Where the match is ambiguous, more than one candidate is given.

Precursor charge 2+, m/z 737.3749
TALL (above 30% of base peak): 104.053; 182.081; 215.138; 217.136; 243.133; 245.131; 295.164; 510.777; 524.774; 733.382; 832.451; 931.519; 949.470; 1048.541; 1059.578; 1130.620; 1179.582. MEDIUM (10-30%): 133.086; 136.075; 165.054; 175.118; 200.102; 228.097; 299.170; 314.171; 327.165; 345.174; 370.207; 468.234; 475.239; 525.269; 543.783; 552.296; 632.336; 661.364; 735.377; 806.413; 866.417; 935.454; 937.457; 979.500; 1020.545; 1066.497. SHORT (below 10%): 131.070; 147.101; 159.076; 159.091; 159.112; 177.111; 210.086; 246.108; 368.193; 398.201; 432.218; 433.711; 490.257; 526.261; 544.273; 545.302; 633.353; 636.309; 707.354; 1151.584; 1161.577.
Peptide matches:
* IEAPIHSSNVMLY | secure, 99%
PTMs: none
Elemental formula: C66H104N16O20S
Theoretical neutral mass: 1472.7334 Da
Precursor neutral mass: 1472.735 Da
Specificity: one end was not made by the enzyme
Assigned peaks: 104.05 = immonium M, 136.08 = immonium Y, 182.08 = y1, 215.14 = a2, 217.14 = ML-CO internal, 243.13 = b2, 245.13 = ML internal, 295.16 = y2, 314.17 = b3, 475.24 = b9²⁺, 524.77 = b10²⁺, 525.27 = y4, 636.31 = PIHSSN internal, 661.36 = b6, 949.47 = b9, 1020.55 = a10, 1048.54 = b10, 1151.58 = a11, 1161.58 = b11-H2O, 1179.58 = b11

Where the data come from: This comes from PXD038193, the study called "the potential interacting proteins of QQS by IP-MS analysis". The sample analysed here came from Arabidopsis thaliana. Conditions of this sample: material: anthers; time: flower stage 12-15; genotype: QQS overexpression (35S:QQS-GFP); extract: anti-GFP immunoprecipitation. The sample was digested using trypsin. Data were collected with HCD fragmentation on LTQ.